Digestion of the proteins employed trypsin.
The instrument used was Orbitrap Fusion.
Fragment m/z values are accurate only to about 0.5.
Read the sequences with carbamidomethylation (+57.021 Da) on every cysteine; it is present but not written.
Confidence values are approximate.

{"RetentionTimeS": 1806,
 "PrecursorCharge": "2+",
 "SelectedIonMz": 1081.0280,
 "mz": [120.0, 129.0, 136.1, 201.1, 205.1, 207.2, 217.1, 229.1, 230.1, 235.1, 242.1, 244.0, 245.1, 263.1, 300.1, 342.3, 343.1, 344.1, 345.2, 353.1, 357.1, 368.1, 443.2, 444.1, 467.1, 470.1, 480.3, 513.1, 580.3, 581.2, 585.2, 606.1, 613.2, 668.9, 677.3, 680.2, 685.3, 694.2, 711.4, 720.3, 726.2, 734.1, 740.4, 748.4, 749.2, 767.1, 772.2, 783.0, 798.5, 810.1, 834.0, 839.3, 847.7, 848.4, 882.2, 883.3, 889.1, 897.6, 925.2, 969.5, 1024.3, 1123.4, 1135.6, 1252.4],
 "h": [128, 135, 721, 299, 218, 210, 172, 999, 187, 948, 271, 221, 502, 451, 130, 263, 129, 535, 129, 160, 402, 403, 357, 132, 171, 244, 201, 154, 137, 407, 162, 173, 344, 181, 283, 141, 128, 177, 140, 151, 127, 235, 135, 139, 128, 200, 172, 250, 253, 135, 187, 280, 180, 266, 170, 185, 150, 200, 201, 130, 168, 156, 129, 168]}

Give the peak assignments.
[(205.1, "y2 +AD"), (368.1, "y3 +Y"), (467.1, "y4 +V"), (581.2, "y10^2"), (229.1, "b2 +VE"), (342.3, "b3 +L"), (470.1, "b4 +Q"), (585.2, "b5 +D"), (1252.4, "b11"), (201.1, "a2"), (120.0, "imm F"), (136.1, "imm Y")]

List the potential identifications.
VELQDSVTENHVPFVVYAD
Match confidence: 0.99

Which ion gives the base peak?
The ion at m/z 229.1 is b2, corresponding to the first 2 residues (VE), charge 1+.

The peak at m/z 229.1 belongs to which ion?
m/z: 229.1 | Ion: b2 | Description: the first 2 residues (VE), charge 1+